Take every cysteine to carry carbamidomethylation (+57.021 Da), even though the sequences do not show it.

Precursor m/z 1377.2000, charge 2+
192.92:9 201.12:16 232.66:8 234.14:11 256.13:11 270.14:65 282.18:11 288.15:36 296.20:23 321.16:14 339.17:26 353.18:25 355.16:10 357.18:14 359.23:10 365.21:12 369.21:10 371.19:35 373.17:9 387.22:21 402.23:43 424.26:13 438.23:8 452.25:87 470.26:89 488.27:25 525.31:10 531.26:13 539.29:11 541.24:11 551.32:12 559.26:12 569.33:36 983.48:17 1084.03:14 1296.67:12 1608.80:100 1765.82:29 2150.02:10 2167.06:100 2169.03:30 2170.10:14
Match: SSLVTVPSSTWPSQTVICNVAHPASK
Posterior probability: 0.90
Elemental formula: C120H193N33O39S | Precursor mass error: +0.0 ppm | Measured neutral mass: 2752.385 Da | Peptide ends: one end was not made by the enzyme | Residues the ladder does not order: S1-L3, P7-W11, P12-Q14, T15-I17, C18-A21, P23-A24, S25-K26
Peak identities: 234.14 = y2; 402.23 = y4; 539.29 = y5; 983.48 = y9; 1296.67 = y12; 1608.80 = y15; 2167.06 = y20; 1084.03 = y20^2; 288.15 = b3; 387.22 = b4; 488.27 = b5; 2150.02 = y20-NH3; 270.14 = b3-H2O; 369.21 = b4-H2O; 470.26 = b5-H2O; 569.33 = b6-H2O; 359.23 = a4; 201.12 = int SL; 256.13 = int PAS; 371.19 = int VPSS; 373.17 = int PSST

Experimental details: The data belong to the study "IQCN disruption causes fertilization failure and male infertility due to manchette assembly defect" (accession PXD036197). Sample origin: Mus musculus. The sample: strain: C57BL/6J; material: testis; time: 8 weeks of age; extract: calmodulin immunoprecipitation eluate. Digestion protease: trypsin. Measurements were performed with Q Exactive HF as the instrument. These are deconvoluted peaks, so an ion of higher charge, the precursor included, can appear at its 1+ m/z.